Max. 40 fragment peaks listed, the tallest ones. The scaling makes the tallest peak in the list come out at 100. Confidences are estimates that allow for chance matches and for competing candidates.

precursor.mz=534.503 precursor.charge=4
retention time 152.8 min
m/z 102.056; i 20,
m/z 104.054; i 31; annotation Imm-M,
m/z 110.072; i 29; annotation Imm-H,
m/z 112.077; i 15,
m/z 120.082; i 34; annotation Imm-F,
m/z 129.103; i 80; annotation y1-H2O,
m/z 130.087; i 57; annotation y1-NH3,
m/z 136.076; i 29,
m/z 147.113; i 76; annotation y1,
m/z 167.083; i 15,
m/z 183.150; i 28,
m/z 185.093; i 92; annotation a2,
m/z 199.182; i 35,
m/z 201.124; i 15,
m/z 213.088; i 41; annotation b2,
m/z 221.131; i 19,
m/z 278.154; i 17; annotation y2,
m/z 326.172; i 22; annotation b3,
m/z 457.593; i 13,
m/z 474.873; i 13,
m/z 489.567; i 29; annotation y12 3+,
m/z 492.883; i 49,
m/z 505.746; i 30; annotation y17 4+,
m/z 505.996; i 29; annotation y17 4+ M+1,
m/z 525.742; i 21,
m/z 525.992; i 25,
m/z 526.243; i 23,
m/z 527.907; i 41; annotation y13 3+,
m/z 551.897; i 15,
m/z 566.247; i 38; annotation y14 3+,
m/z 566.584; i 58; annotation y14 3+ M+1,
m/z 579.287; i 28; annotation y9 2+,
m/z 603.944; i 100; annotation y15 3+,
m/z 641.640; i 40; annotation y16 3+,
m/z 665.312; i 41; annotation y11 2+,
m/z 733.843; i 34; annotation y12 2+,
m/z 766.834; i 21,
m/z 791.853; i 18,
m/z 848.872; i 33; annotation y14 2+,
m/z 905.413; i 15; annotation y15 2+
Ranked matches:
1) DPLLDDHGDFIRMC(+57.02)TAMK (firm, 99%)
Formula: C90H143N25O29S3 | Monoisotopic mass: 2133.9646 Da | Intensity explained: 73% | Backbone bonds with an ion: 10 of 17 | Organism: Homo sapiens | Measured neutral mass: 2133.983 Da | Residues the ladder does not order: G8-D9, F10-A16

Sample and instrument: Material from Homo sapiens was analysed. Sample details: material: colorectal tissue, microdissected cells (FFPE); clinical group: adenoma. The digestion used trypsin. Fragmentation type: HCD.